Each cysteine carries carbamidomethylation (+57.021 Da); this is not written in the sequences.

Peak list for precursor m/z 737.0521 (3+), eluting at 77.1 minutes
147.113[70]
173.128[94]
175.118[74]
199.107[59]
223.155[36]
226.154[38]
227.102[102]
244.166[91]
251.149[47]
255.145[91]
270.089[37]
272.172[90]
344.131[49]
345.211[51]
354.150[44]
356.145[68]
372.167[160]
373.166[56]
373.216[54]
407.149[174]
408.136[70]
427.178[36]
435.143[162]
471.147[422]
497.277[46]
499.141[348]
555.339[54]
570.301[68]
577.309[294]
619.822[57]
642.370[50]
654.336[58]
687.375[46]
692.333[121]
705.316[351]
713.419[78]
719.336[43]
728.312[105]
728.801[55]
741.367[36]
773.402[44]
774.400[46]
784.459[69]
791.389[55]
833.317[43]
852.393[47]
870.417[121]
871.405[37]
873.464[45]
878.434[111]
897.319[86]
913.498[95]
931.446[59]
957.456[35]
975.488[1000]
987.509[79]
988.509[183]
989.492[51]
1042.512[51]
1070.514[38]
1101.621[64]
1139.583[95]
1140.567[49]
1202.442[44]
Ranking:
  SLPKEEVASEPEEAASPITPK, highly likely
PTMs: none
Formula: C96H157N23O36
Theoretical neutral mass: 2208.1162 Da
Precursor error: +8.3 ppm
Bonds covered: 9 of 20
Measured neutral mass: 2208.134 Da
Order taken from the database: S1-E10, P11-E12, P17-I18
Fragment ions:
913.50	y9
1139.58	y11
173.13	a2
244.17	y2
713.42	y7
147.11	y1
784.46	y8
570.30	y11++
555.34	y5
345.21	y3
642.37	y6
226.15	y2-H2O

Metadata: Sample origin: Rattus norvegicus. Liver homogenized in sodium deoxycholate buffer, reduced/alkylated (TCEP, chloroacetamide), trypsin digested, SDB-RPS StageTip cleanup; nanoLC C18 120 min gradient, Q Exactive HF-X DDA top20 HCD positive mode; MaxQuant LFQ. Sample details: strain: Sprague-Dawley; material: liver; treatment: disulfiram; dose: 100 mg/kg body weight; medium: standard diet; time: 12 weeks. Enzymatic digestion was performed using trypsin. The technique used to fragment the peptides was HCD.